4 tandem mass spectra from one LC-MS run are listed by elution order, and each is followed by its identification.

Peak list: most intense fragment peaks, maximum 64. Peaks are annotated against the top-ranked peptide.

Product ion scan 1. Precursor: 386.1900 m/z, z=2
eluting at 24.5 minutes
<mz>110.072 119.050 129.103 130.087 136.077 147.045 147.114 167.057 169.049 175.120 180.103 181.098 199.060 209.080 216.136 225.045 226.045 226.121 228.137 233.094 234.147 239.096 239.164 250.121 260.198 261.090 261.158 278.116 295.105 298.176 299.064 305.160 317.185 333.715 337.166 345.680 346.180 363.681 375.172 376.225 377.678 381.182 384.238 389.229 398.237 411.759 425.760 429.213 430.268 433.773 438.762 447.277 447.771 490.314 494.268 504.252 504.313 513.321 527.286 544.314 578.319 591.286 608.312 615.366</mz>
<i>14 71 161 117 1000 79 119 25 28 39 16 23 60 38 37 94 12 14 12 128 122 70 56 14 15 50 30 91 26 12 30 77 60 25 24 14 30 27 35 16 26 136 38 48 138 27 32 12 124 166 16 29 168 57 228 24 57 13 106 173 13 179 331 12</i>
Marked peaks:
- immonium Y, 136.077
- y5, 608.312
- y4, 494.268
- y5-NH3, 591.286
- y5-CH4SO, 544.314
- y1-H2O, 129.103
- y3, 381.182
- y4-CH4SO, 430.268
- y2, 234.147
- y1, 147.114
- y1-NH3, 130.087
- b2, 278.116
- y3-CH4SO, 317.185
- b2-NH3, 261.090
- y2-H2O, 216.136
- NLM[Oxidation] internal, 375.172
- precursor-NH3 2+, 377.678
- a2, 250.121
- NL internal, 228.137
Putative peptide: YNLM[Oxidation]SK
Confidence: fairly confident, 90%
Modified residues: oxidation on M4
Theoretical neutral mass: 770.3633 Da
Explained intensity: 60%

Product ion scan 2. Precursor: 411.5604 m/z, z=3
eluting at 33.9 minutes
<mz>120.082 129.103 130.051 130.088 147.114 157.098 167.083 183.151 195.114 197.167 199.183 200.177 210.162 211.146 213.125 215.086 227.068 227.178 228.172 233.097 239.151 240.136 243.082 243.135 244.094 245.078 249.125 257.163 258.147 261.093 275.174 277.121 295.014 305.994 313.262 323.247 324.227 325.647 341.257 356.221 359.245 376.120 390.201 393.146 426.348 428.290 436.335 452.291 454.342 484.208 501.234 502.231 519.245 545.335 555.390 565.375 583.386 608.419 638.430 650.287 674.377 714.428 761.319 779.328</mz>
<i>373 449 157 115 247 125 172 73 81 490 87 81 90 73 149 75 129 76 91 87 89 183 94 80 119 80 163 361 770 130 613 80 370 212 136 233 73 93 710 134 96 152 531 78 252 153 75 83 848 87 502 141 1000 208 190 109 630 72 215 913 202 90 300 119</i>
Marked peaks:
- y4, 519.245
- y5, 650.287
- b4, 454.342
- y2-NH3, 258.147
- b3, 341.257
- b5, 583.386
- y2, 275.174
- y3, 390.201
- y4-H2O, 501.234
- y1-H2O, 129.103
- y2-H2O, 257.163
- y6-H2O, 761.319
- a4, 426.348
- y1, 147.114
- b3-H2O, 323.247
- a5, 555.390
- MED internal, 376.120
- a3, 313.262
- LLE internal, 356.221
- EM internal, 261.093
- ED-H2O internal, 227.068
- DQ internal, 244.094
- y6, 779.328
- y1-NH3, 130.088
- b5-H2O, 565.375
- EM-H2O internal, 243.082
- y5 2+, 325.647
- b2, 228.172
- b2-H2O, 210.162
- b6, 714.428
- EM-CO internal, 233.097
- LL-CO internal, 199.183
- a2, 200.177
- ED internal, 245.078
- LE internal, 243.135
- LL internal, 227.178
- b4-H2O, 436.335
- b2-NH3, 211.146
- b3-NH3, 324.227
Putative peptide: KVLLEMEDQK
Confidence: confident, 99%
Modified residues: none
Theoretical neutral mass: 1231.6482 Da
Explained intensity: 72%

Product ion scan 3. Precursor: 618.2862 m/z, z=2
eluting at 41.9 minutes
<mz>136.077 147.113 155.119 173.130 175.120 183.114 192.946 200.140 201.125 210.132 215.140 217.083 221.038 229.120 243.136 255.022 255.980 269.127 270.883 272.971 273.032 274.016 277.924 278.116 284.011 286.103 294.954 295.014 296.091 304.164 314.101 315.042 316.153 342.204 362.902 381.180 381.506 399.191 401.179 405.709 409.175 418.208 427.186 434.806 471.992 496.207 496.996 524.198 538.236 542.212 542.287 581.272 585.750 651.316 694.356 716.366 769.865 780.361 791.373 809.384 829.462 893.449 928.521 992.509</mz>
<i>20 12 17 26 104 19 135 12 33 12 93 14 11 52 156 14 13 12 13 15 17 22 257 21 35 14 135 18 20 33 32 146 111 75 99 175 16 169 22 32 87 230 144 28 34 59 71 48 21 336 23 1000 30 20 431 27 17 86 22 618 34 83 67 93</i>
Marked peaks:
- y4, 581.272
- y6, 809.384
- y5, 694.356
- b5, 542.212
- y3, 418.208
- a4, 399.191
- b4, 427.186
- DSL internal, 316.153
- y1, 175.120
- b4-H2O, 409.175
- LDI internal, 342.204
- LD internal, 229.120
- b5-H2O, 524.198
- y2, 304.164
- SL internal, 201.125
- b3, 314.101
- SL-CO internal, 173.130
- y3-NH3, 401.179
- y6-H2O, 791.373
- YN internal, 278.116
- b3-H2O, 296.091
- immonium Y, 136.077
- SL-H2O internal, 183.114
- a3, 286.103
Putative peptide: [Gln->pyro-Glu]-QDSLDIYNER
Confidence: confident, 99%
Modified residues: cyclisation to pyroglutamate on the N-terminus
Theoretical neutral mass: 1234.5466 Da
Explained intensity: 63%

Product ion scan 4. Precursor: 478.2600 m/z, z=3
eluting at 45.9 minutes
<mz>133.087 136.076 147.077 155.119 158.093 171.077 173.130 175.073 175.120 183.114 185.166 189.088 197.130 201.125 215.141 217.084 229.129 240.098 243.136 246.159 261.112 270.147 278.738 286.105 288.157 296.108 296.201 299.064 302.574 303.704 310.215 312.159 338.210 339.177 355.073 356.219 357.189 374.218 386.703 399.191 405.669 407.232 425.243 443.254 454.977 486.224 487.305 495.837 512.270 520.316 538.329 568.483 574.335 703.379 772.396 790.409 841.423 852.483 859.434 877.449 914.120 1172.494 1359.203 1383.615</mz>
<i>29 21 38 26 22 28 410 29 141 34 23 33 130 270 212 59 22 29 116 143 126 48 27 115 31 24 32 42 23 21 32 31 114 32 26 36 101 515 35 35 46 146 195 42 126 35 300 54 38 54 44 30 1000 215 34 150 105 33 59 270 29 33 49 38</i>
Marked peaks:
- y5, 574.335
- y3, 374.218
- LS-CO internal, 173.130
- y4, 487.305
- y8, 877.449
- LS internal, 201.125
- y6, 703.379
- a2, 215.141
- b4-H2O, 425.243
- y7, 790.409
- y2, 246.159
- y1, 175.120
- b2, 243.136
- b3-H2O, 338.210
- y3-NH3, 357.189
- SE internal, 217.084
- SIS-H2O internal, 270.147
- b5-H2O, 538.329
- b4, 443.254
- SS-CO internal, 147.077
- b3, 356.219
- y7-H2O 2+, 386.703
- y7-H2O, 772.396
- LS-H2O internal, 183.114
- SE-CO internal, 189.088
- SIS internal, 288.157
- SS internal, 175.073
- y2-NH3, 229.129
- y1-NH3, 158.093
Putative peptide: ELLSISSESLQAR
Confidence: fairly confident, 90%
Modified residues: none
Theoretical neutral mass: 1431.7569 Da
Explained intensity: 73%

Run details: The sample material stems from Homo sapiens. The peptides result from digestion with trypsin. Method used for fragmentation: HCD.